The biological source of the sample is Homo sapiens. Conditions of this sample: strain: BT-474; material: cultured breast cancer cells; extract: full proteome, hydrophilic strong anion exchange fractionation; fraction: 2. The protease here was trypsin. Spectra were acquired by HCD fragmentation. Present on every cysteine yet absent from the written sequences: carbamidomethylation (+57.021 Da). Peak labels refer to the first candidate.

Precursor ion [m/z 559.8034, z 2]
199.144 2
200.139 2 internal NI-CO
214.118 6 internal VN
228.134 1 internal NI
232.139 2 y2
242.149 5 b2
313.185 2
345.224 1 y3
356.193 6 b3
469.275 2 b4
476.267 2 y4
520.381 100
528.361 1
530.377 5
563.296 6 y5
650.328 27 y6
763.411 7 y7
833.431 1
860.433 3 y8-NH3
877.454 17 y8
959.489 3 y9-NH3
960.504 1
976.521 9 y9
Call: (carb)-VVNISSMLGR
Reliability: 99%
Other candidates: none close
Modifications: carbamylation on the N-terminus; Formula: C46H83N15O15S; Calculated monoisotopic mass: 1117.5914 Da; Precursor mass error: +0.8 ppm; Explained intensity: 47%; Protein match: D-beta-hydroxybutyrate dehydrogenase, mitochondrial (BDH1, Q02338); Taxon: Homo sapiens; Residues the ladder does not order: G9-R10